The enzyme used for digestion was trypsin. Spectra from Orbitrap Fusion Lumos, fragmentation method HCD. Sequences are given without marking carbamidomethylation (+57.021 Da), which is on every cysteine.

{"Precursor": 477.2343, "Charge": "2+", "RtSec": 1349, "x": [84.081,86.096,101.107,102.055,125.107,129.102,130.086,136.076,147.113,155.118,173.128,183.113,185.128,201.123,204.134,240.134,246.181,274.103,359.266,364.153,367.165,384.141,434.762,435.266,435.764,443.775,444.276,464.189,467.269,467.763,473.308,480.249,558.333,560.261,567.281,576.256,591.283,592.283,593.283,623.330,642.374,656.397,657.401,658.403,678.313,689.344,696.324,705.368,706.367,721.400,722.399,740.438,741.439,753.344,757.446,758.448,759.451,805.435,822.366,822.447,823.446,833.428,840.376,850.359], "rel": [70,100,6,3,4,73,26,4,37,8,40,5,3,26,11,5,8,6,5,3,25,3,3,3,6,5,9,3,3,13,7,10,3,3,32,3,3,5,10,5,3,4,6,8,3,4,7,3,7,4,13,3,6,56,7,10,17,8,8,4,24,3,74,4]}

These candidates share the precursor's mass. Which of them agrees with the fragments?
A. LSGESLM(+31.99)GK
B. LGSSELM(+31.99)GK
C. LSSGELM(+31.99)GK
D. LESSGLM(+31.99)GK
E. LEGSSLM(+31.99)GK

Option: A; peptide: LSGESLM(+31.99)GK. A count of matched b and y ions gives 9 for A, 6 for B, 7 for C, 5 for D and 6 for E.

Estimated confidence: strong, 90%
Fragment matches: 147.113 is y1 +K | 204.134 is y2 +G | 367.165 is y3 +M(+31.99) | 480.249 is y4 +L | 567.281 is y5 +S | 696.324 is y6 +E | 753.344 is y7 +G | 840.376 is y8 +S | 201.123 is b2 +LS | 129.102 is y1-H2O | 130.086 is y1-NH3 | 678.313 is y6-H2O | 822.366 is y8-H2O | 183.113 is b2-H2O | 240.134 is b3-H2O | 173.128 is a2 | 274.103 is internal SGE | 364.153 is internal SLM(+31.99) | 84.081 is imm. K-NH3 | 86.096 is imm. L/I | 101.107 is imm. K | 102.055 is imm. E